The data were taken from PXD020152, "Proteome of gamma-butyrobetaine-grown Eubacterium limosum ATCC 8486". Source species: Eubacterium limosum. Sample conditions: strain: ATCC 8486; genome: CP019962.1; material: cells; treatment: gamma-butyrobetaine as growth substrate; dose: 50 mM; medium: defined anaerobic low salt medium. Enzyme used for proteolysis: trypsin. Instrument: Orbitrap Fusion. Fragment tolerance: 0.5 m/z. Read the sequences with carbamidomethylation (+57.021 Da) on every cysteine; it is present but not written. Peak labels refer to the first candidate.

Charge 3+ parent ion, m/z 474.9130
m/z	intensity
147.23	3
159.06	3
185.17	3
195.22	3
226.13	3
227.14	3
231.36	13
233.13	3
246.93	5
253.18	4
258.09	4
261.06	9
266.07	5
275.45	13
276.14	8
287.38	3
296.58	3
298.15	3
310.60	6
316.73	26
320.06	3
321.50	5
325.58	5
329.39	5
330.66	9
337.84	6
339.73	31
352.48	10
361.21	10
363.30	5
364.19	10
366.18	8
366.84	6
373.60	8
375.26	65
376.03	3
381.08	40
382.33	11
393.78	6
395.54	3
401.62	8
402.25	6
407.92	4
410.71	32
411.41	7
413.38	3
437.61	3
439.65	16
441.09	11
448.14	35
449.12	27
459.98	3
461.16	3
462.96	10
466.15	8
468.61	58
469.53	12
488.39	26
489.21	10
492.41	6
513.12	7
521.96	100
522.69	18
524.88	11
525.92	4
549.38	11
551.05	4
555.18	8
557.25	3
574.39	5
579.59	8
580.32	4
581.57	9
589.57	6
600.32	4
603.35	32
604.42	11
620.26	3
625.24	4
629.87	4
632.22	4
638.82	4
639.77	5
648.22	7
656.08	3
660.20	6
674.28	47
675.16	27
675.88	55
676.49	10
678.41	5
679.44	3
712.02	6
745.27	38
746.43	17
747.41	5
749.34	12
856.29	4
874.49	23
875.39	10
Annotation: {"y1": 147.23, "y2": 276.14, "y3": 375.26, "y4": 488.39, "y5": 603.35, "y6": 674.28, "y7": 745.27, "y7^2+": 373.60, "y8": 874.49, "y10^2+": 521.96, "b2": 266.07, "b3": 381.08, "b5": 549.38, "b5^2+": 275.45, "b6": 678.41, "b6^2+": 339.73, "b7": 749.34, "b8^2+": 410.71, "b9^2+": 468.61, "b10^2+": 524.88, "b6-H2O^2+": 330.66, "b7-H2O^2+": 366.18, "b3-NH3 or y7-H2O^2+": 364.19, "y4 13C": 489.21, "y5 13C": 604.42, "y6 13C": 675.16, "y7 13C": 746.43, "y8 13C": 875.39}
Suggested sequence: KHDPAEAADIVEK (confidence 99%)
Molecular formula: C61H99N17O22 | Calculated monoisotopic mass: 1421.7151 Da | Error: +1.5 ppm | Cleavages seen: 10 of 12 | Neutral mass: 1421.717 Da | Order not shown by the fragments: K1-H2, P4-A5